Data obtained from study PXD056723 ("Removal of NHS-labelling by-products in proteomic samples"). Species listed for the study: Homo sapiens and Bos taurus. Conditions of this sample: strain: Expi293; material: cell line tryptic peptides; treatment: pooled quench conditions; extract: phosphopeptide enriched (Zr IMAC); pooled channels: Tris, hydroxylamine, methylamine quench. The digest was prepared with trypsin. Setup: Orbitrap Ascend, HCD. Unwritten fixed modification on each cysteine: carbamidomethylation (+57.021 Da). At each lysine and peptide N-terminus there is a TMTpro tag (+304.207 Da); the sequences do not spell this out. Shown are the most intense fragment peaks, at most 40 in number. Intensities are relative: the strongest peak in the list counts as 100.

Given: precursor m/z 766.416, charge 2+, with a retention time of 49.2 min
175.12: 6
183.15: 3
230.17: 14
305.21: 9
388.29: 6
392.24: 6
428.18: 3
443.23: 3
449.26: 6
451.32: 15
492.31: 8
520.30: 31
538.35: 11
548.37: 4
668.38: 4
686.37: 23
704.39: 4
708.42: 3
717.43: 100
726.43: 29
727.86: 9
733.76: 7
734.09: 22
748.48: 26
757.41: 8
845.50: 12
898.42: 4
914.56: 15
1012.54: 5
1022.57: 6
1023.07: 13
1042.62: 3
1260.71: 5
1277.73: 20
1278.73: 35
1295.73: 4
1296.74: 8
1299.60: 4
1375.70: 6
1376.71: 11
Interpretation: SGAPS(ph)PLSK - almost certain, 99%
Molecular formula: C52[13C]14H113N12[15N]4O22P | Theoretical neutral mass: 1530.8304 Da | Matched intensity: 52% | Cleavages seen: 6 of 8 | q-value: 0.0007 | Measured neutral mass: 1530.817 Da
Assignments: 451.32 [y1], 538.35 [y2], 748.48 [y4], 1012.54 [y6], 392.24 [b1], 449.26 [b2], 520.30 [b3], 914.56 [y6-H3PO4], 1042.62 [y8-H3PO4], 686.37 [b5-H3PO4], 492.31 [a3], 717.43 [parent-H3PO4 2+], 757.41 [parent-H2O 2+], 305.21 [cleaved tag]